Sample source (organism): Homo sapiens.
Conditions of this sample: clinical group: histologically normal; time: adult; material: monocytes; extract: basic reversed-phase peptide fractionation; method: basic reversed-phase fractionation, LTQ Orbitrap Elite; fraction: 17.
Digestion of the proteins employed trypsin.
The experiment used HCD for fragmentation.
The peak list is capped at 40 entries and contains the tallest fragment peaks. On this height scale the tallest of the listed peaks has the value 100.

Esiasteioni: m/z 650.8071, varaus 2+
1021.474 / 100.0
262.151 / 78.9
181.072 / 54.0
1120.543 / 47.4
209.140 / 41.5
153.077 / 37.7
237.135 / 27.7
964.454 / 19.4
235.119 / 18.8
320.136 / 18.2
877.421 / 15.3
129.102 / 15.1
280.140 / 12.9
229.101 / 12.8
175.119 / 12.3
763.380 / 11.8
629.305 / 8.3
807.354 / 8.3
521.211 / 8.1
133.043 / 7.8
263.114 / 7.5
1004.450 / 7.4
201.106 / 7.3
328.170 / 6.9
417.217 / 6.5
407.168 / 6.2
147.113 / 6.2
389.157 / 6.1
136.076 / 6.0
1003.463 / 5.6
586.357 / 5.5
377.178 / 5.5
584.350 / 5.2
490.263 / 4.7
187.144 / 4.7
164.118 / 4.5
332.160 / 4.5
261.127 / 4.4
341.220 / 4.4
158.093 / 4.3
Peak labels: y1 +R at 175.119; y2 +S at 262.151; y3 +D at 377.178; y4 +L at 490.263; y6 +LC[Carbamidomethyl] at 763.380; y7 +N at 877.421; y8 +S at 964.454; y9 +G at 1021.474; y10 +V at 1120.543; b1 +[Carbamyl]-H at 181.072; b2 +V at 280.140; y1-NH3 at 158.093; y9-H2O at 1003.463; y9-NH3 at 1004.450; b5-NH3 at 521.211; a1 at 153.077; immonium C(cam) at 133.043
Best candidate: [Carbamyl]-HVGSNLC[Carbamidomethyl]LDSR
Est. probability: 99%
PTMs: carbamylation on the N-terminus and carbamidomethylation on C7
Source protein: Polypeptide N-acetylgalactosaminyltransferase 2 (GALNT2, Q10471)
Species: Homo sapiens
Observed mass: 1299.600 Da